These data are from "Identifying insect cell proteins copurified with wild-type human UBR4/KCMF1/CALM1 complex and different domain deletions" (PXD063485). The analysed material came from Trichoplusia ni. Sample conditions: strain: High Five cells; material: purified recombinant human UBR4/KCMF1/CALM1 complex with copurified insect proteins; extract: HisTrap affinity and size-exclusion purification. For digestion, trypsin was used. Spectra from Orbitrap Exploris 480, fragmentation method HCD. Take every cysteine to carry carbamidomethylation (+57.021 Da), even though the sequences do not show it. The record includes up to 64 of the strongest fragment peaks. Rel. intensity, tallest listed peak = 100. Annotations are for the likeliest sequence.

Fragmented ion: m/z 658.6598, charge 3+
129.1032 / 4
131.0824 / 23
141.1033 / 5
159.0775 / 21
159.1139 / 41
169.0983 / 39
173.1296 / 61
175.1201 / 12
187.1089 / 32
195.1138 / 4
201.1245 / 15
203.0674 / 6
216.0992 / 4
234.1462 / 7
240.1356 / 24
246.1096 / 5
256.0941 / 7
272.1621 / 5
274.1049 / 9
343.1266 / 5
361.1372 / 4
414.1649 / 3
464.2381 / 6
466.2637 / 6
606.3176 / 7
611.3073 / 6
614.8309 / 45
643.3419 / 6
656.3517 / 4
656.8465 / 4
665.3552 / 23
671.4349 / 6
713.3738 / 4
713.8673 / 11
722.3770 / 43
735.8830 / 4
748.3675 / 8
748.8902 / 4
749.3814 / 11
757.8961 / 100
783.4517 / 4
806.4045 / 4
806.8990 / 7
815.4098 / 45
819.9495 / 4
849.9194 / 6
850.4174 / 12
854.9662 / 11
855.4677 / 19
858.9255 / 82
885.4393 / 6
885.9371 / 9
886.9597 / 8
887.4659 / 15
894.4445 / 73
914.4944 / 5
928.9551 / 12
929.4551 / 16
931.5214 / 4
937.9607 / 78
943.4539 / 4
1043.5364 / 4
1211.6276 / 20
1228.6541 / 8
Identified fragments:
  175.1201 y(1)+
  671.4349 y(5)+
  931.5214 y(7)+
  466.2637 y(7)++
  1228.6541 y(10)+
  614.8309 y(10)++
  665.3552 y(11)++
  722.3770 y(12)++
  757.8961 y(13)++
  815.4098 y(14)++
  858.9255 y(15)++
  894.4445 y(16)++
  937.9607 y(17)++
  187.1089 b(2)+
  783.4517 y(6)-NH3+
  914.4944 y(7)-NH3+
  1043.5364 y(8)-NH3+
  1211.6276 y(10)-NH3+
  606.3176 y(10)-NH3++
  656.3517 y(11)-H2O++
  656.8465 y(11)-NH3++
  713.3738 y(12)-H2O++
  713.8673 y(12)-NH3++
  748.8902 y(13)-H2O++
  749.3814 y(13)-NH3++
  806.4045 y(14)-H2O++
  806.8990 y(14)-NH3++
  849.9194 y(15)-H2O++
  850.4174 y(15)-NH3++
  885.4393 y(16)-H2O++
  885.9371 y(16)-NH3++
  928.9551 y(17)-H2O++
  929.4551 y(17)-NH3++
  169.0983 b(2)-H2O+
  240.1356 b(3)-H2O+
  159.1139 a(2)+
  131.0824 internal SA-CO
  159.0775 internal SA
  203.0674 internal SD
  216.0992 internal NT
  246.1096 internal SAS
  256.0941 internal ASD-H2O
  274.1049 internal ASD
  361.1372 internal SASD
Interpretation: VSASDANTPAEMELLNRR
Chance of being right: 0.99
Alternative assignments: n/a
Formula: C80H136N26O30S | Bonds covered: 11 of 17 | Precursor neutral mass: 1972.958 Da | Order not shown by the fragments: P9-E11, M12-E13, L14-R17